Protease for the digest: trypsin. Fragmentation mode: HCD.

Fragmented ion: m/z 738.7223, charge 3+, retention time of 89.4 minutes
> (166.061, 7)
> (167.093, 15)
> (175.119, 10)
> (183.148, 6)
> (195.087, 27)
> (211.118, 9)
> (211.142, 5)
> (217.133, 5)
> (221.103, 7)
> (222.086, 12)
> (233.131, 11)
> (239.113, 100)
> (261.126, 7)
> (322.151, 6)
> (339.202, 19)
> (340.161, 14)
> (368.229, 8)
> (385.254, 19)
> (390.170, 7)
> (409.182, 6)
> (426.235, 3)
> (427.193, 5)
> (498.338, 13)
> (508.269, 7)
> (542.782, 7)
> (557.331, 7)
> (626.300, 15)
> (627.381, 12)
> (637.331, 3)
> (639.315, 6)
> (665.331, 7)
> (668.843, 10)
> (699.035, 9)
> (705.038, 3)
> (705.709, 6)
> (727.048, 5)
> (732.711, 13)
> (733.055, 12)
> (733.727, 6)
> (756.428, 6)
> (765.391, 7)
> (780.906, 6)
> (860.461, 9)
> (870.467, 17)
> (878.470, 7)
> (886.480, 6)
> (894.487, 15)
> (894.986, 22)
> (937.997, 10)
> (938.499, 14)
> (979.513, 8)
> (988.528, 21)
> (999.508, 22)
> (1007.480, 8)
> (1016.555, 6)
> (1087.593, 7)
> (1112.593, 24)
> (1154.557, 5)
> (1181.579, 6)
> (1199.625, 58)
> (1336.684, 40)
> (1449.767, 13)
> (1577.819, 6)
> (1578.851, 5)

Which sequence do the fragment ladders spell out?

The precursor at m/z 738.7223 with charge 3+ has a neutral mass of 2213.145 Da.

Series: y; read from: C-terminus; start: water plus a proton (19.018):
y1 175.119: +156.101 = R
y3 385.254: +210.135 = a gap that may be L/I + P (this step gives no order)
y4 498.338: +113.084 = L/I
y5 627.381: +129.043 = E
y6 756.428: +129.047 = E
y7 870.467: +114.039 = N
y8 999.508: +129.041 = E
y9 1112.593: +113.085 = L/I
y10 1199.625: +87.032 = S
y11 1336.684: +137.059 = H
y12 1449.767: +113.083 = L/I
y13 1577.819: +128.052 = Q
Last y -> MH+ (whole peptide): 636.33 = an unread stretch

The b series goes from the N-terminus, and its starting value is a proton (1.007):
b2 239.113: +238.106 = a gap that may be H + T (this step gives no order)
b3 340.161: +101.048 = T
b4 427.193: +87.032 = S
b6 637.331: +210.138 = a gap that may be L/I + P (this step gives no order)
b7 765.391: +128.060 = Q
b8 878.470: +113.079 = L/I

Result: {238.106}TS{210.138}QLHSLENEEL{210.135}R, incomplete where a mass is shown. L = Leu or Ile.

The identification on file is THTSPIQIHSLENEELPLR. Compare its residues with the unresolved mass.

238.106 Da is TH, whose residues add up to 238.107.
210.138 Da is PI, whose residues add up to 210.137.
210.135 Da is PL, whose residues add up to 210.137.
Calculated mass 2213.144 Da; observed 2213.145 Da.

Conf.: very strong, 99%
Labelled peaks:
175.119  y1
385.254  y3
498.338  y4
627.381  y5
756.428  y6
870.467  y7
999.508  y8
1112.593  y9
1199.625  y10
1336.684  y11
668.843  y11^2
1449.767  y12
1577.819  y13
894.487  y15^2
937.997  y16^2
988.528  y17^2
705.038  y18^3
239.113  b2
340.161  b3
427.193  b4
637.331  b6
765.391  b7
878.470  b8
508.269  b9^2
368.229  y3-17
780.906  y13-17^2
979.513  y17-18^2
221.103  b2-18
322.151  b3-18
409.182  b4-18
860.461  b8-18
542.782  b10-18^2
211.118  a2
732.711  prec-18^3
183.148  internal PI-28
211.142  internal PI
339.202  internal PIQ
426.235  internal SPIQ
894.986  y15^2 iso1
938.499  y16^2 iso1